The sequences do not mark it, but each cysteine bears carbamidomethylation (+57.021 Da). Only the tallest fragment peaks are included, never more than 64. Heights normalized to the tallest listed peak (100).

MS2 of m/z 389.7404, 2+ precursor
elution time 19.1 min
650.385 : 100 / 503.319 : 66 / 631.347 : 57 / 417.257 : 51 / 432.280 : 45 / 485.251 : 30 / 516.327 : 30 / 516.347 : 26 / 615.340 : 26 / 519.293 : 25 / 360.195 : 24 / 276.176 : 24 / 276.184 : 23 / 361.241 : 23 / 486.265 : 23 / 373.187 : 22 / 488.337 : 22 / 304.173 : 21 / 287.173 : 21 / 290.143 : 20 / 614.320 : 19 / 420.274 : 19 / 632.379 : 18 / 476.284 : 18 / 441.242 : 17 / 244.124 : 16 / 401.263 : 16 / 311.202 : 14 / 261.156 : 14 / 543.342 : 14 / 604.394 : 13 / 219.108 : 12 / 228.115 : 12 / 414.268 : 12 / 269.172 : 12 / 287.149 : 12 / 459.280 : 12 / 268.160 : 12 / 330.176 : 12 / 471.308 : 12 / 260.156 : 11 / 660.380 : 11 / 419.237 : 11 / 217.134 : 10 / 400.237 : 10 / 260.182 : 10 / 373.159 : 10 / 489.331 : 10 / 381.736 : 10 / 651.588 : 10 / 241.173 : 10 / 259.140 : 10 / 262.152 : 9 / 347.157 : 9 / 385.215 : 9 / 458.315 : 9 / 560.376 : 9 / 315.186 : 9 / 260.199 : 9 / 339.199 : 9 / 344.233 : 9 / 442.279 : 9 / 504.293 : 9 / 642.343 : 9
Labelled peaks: 260.20 [y2] | 361.24 [y3] | 432.28 [y4] | 503.32 [y5] | 650.39 [y6] | 276.18 [b2] | 519.29 [b5] | 632.38 [b6] | 414.27 [y4-H2O] | 259.14 [b2-NH3] | 330.18 [b3-NH3] | 400.24 [b4-H2O] | 615.34 [b6-NH3]
Call: KFAATLK
Est. probability: 90%
Calculated mass: 777.4749 Da
Mass error: -11.1 ppm
Explained intensity: 32%
Bonds covered: 6 of 6
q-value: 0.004
Protein's organism: Caulobacter vibrioides
Peptide ends: one end was not made by the enzyme

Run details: The biological source of the sample is Caulobacter vibrioides NA1000. Sample details: strain: NA1000; medium: PYE. Peptides were produced with trypsin as the protease. Source instrument: timsTOF Pro.